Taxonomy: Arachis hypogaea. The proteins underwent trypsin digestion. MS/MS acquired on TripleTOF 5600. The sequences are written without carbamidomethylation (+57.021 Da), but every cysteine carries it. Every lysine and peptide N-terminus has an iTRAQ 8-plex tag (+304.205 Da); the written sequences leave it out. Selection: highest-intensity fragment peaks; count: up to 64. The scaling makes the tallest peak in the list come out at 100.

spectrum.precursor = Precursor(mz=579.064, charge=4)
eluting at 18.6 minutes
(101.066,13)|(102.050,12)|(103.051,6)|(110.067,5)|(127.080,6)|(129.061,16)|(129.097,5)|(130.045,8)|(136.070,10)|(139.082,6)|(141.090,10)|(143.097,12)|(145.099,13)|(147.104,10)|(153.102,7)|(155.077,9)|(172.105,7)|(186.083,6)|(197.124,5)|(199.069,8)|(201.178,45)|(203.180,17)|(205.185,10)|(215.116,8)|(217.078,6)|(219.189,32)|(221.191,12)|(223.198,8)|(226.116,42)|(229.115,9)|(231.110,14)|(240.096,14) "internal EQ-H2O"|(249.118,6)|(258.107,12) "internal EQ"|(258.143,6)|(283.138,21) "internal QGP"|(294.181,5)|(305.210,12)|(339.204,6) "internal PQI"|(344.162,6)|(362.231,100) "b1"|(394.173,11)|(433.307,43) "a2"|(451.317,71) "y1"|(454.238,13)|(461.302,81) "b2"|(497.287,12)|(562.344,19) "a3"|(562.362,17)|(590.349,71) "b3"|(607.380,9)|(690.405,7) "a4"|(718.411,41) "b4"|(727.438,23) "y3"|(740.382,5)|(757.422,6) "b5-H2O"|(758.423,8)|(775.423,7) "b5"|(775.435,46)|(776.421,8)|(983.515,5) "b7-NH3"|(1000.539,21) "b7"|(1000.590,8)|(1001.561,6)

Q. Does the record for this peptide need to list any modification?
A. No reportable modification.

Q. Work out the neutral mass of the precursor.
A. First m/z − 1.00728, then × 4: 2312.227 Da.

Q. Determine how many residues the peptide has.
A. Residues: 15.

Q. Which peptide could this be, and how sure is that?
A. GVEQGPQIDTEQFEK
Probability correct: 99%

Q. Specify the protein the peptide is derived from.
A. aldehyde dehydrogenase (NAD(+)) (Ahy_B01g054897, A0A445AUI1), residues 377 to 391.

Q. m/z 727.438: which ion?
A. Peak m/z 727.438 -> y3: the last 3 residues (FEK), charge 1+.

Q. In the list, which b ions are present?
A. b1, b2, b3, b4, b5 and b7.

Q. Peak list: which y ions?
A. y1 and y3.